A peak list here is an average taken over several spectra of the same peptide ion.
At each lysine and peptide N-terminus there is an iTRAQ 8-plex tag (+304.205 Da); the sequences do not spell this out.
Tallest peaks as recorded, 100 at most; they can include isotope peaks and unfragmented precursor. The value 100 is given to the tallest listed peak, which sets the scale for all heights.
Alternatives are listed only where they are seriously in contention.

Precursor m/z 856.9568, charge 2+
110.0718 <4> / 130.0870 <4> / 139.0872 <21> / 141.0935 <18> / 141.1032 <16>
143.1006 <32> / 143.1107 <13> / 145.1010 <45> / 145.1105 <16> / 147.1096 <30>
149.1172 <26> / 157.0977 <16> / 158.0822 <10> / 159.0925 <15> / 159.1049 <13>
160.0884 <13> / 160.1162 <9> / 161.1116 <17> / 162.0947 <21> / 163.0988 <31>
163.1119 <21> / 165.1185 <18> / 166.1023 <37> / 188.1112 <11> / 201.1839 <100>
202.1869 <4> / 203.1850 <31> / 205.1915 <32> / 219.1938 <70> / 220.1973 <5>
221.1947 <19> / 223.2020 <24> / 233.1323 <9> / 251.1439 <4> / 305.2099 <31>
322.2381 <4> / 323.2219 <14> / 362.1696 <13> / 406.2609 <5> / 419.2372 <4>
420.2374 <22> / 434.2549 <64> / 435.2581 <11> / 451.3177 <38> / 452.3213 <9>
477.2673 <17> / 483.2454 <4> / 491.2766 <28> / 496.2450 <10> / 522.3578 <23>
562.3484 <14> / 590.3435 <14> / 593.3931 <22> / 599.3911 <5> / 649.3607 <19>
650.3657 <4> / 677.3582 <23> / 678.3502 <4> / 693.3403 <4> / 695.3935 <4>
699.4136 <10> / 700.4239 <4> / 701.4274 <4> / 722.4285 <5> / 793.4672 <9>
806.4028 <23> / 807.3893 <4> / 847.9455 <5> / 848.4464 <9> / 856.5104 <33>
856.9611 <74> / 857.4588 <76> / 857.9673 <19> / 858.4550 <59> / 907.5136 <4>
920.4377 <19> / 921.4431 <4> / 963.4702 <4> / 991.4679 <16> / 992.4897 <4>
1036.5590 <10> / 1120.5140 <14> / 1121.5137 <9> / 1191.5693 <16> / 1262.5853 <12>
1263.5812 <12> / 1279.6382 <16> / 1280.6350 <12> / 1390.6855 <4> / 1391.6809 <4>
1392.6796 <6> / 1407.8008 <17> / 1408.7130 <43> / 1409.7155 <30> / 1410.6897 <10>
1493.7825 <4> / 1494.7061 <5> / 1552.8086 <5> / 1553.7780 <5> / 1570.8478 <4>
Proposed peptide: EGWENAEAAK
Certainty: very strong
Modified residues: only the fixed ones | Elemental formula: C61[13C]14H117N19[15N]2O24 | Intensity explained: 37% | Residues whose order the peaks leave open: none
Peak labels: 857.46: precursor(2+) 13C, 856.96: precursor(2+), 434.25: b1, 451.32: y1, 305.21: intact tag, 491.28: b2, 806.40: b4, 677.36: b3, 522.36: y2, 593.39: y3, 920.44: b5, 649.36: a3, 857.97: precursor(2+) 13C2, 991.47: b6, 1191.57: b8, 1279.64: y9, 159.09: Imm-W, 1120.51: b7, 1263.58: b9 13C, 1280.64: y9 13C, 1262.59: b9, 435.26: b1 13C, 1036.56: y7, 1121.51: b7 13C, 848.45: precursor-NH3(2+), 452.32: y1 13C, 793.47: y5, 406.26: a1, 847.95: precursor-H2O(2+), 722.43: y4, 921.44: b5 13C, 963.47: a6, 678.35: b3 13C, 907.51: y6, 650.37: a3 13C

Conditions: Derived from Escherichia coli. Fragmented using HCD.